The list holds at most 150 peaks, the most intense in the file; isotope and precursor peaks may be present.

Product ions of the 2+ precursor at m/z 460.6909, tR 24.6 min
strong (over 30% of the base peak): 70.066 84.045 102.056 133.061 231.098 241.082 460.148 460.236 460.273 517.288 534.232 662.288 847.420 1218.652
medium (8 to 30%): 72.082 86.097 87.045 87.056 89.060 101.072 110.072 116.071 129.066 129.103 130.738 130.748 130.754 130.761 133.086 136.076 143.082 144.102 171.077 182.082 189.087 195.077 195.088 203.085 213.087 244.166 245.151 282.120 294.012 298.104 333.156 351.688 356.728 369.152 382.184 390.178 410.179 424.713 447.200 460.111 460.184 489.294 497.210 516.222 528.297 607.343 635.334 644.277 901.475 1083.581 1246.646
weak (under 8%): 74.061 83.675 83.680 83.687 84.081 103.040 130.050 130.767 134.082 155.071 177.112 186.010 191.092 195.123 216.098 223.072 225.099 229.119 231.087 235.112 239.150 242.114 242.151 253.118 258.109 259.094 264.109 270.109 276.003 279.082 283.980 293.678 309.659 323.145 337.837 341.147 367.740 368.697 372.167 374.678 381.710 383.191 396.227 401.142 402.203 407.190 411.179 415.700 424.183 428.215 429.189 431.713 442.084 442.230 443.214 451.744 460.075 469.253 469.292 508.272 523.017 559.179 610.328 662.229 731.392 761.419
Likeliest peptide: EEGASGHSF
Probability: 0.99
Other possibilities: none in contention
Elemental formula: C38H53N11O16
Mass error: +0.1 ppm
Intensity explained: 23%
Cleavages seen: 5 of 8
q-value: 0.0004
Organism: Homo sapiens
Marked peaks: 534.23 (y5); 241.08 (b2-H2O); 662.29 (y7); 231.10 (a2); 102.06 (a1); 84.05 (immonium E-H2O); 110.07 (immonium H); 298.10 (b3-H2O); 282.12 (int. SGH); 447.20 (y4); 390.18 (y3); 516.22 (y5-H2O); 644.28 (y7-H2O); 369.15 (int. SGHS); 372.17 (y3-H2O); 259.09 (b2); 264.11 (int. SGH-H2O); 258.11 (int. EGA); 216.10 (int. GAS); 429.19 (y4-H2O); 253.12 (y2)

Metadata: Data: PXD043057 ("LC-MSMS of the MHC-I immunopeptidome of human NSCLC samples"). This one is from Homo sapiens. Recorded for this sample: material: lung tumor tissue; clinical group: non-small cell lung carcinoma; extract: MHC class I immunoprecipitation (W6/32), eluted peptides. The peptides were measured without protease digestion. Tandem mass spectra were obtained on orbitrap.